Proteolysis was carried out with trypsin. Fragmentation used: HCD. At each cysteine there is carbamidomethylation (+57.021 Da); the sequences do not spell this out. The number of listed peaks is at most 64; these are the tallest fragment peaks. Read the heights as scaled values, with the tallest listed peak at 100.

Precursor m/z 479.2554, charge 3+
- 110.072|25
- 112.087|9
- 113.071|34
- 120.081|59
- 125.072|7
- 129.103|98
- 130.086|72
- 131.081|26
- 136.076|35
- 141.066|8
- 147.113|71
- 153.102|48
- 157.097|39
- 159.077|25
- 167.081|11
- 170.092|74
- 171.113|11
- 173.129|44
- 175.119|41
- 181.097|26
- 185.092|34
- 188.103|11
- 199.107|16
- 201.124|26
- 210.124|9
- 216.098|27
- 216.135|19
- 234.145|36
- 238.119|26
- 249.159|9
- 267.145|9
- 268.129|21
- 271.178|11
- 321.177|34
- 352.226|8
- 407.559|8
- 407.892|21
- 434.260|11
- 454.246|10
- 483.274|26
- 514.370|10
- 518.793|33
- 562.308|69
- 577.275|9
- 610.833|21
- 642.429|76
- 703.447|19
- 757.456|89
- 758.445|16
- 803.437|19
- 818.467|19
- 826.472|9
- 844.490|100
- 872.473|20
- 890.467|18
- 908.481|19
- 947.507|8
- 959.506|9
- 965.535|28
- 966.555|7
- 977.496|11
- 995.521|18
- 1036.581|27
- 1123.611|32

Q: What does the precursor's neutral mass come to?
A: Applying (m/z − 1.00728) × 3 yields 1434.744 Da.

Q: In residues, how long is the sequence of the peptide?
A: Length: 14 residues.

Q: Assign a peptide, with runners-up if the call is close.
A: GGTPSAFDRILSSK
Confidence: 99%

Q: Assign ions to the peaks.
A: y1 +K = 147.11; y2 +S = 234.15; y3 +S = 321.18; y4 +L = 434.26; y6 +RI = 703.45; y6++ = 352.23; y7 +D = 818.47; y8 +F = 965.54; y8++ = 483.27; y9 +A = 1036.58; y9++ = 518.79; y10 +S = 1123.61; y10++ = 562.31; y11++ +P = 610.83; y11+++ = 407.56; b3 +GGT = 216.10; y1-H2O = 129.10; y1-NH3 = 130.09; y2-H2O = 216.14; a3 = 188.10; R-NH3 immonium = 112.09; F immonium = 120.08